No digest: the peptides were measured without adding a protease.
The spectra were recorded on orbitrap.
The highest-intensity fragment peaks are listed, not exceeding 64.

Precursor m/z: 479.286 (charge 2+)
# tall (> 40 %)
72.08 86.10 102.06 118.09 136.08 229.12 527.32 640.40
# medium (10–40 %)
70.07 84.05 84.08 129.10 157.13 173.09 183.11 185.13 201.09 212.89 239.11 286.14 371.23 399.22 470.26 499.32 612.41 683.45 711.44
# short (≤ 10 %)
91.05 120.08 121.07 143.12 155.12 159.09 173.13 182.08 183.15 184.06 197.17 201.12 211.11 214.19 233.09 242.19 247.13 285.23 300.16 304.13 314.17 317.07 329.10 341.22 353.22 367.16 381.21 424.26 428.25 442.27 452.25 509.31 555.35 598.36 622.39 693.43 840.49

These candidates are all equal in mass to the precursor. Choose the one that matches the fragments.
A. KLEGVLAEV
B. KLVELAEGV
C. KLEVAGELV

KLEGVLAEV (A). b and y ions matched in the spectrum: 9 for A, 3 for B and 5 for C.

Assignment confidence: confident
Marked peaks: 72.08 = imm(V), 84.05 = imm(E-H2O), 84.08 = imm(K-NH3), 86.10 = imm(L/I), 102.06 = imm(E), 118.09 = y1, 157.13 = int. LA-CO, 173.09 = int. AE-CO, 185.13 = int. LA, 201.09 = int. AE, 214.19 = a2, 229.12 = y2-H2O, 242.19 = b2, 247.13 = y2, 286.14 = int. EGV, 300.16 = y3-H2O, 314.17 = int. LAE, 341.22 = int. GVLA, 353.22 = b3-H2O, 371.23 = b3, 399.22 = int. LEGV, 428.25 = b4, 499.32 = a5, 509.31 = b5-H2O, 527.32 = b5, 612.41 = a6, 622.39 = b6-H2O, 640.40 = b6, 683.45 = a7, 693.43 = b7-H2O, 711.44 = b7, 840.49 = b8